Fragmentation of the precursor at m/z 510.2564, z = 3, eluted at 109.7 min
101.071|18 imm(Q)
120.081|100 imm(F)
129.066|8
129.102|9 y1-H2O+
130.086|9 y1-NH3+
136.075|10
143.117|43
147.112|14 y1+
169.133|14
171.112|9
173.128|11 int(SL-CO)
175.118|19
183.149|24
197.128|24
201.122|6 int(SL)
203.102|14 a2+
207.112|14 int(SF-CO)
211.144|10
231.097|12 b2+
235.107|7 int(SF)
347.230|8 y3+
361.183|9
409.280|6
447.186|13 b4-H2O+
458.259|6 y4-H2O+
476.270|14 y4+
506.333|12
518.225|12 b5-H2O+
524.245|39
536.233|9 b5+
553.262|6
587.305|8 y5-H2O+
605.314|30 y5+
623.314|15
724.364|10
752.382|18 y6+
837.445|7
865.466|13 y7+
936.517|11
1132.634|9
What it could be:
1. TESFAQLFEESLK (prob. 99%)
PTMs: none
Chemical formula: C69H105N15O24
Calculated monoisotopic mass: 1527.7457 Da
Precursor error: +1.1 ppm
Intensity explained: 55%
Protein: Small ribosomal subunit protein bS1 (rpsA, P0AG69)
Neutral mass: 1527.747 Da

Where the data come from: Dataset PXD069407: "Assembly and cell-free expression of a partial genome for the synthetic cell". A multicistronic plasmid carrying several genes relevant to a synthetic cell, forming a partial minimal genome, was expressed in the recombinant PURE cell-free system. Recorded for this sample: material: cell-free expression reaction (PURE system); time: 16 h at 37 °C; extract: tryptic digest. Digested with trypsin. The measurements were made on Q Exactive.